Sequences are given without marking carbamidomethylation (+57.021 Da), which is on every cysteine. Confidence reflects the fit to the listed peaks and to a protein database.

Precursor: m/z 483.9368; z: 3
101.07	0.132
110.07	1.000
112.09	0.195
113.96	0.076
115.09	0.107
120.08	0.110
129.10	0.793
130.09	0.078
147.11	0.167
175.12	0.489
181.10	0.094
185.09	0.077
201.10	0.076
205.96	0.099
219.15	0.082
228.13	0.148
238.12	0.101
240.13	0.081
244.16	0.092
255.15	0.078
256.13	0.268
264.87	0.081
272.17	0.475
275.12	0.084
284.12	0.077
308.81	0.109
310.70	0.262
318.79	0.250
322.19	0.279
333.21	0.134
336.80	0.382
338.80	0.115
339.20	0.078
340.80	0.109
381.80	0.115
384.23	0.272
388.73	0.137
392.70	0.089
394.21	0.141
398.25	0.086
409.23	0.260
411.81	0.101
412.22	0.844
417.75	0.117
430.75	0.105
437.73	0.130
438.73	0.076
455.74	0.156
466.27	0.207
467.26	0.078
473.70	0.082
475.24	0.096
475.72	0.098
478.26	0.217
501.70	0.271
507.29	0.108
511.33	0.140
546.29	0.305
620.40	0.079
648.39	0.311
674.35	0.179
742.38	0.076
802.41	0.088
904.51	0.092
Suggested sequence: LRQLHQQHHPR [high]
Calculated mass: 1448.7861 Da
Share of listed intensity explained: 37%
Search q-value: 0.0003
Precursor neutral mass: 1448.789 Da
Stretches of unproven order: L1-R2
Annotation: 175.12 -> y1 +R | 272.17 -> y2 +P | 409.23 -> y3 +H | 546.29 -> y4 +H | 674.35 -> y5 +Q | 802.41 -> y6 +Q | 394.21 -> y9^3+ +QLH | 398.25 -> b3 +LRQ | 511.33 -> b4 +L | 648.39 -> b5 +H | 388.73 -> b6^2+ +Q | 904.51 -> b7 +Q | 255.15 -> y2-17 | 620.40 -> a5 | 478.26 -> precursor-17^3+ | 101.07 -> Q immonium | 110.07 -> H immonium | 112.09 -> R-17 immonium

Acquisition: Proteins were subjected to digestion with trypsin. Fragmentation was carried out by HCD.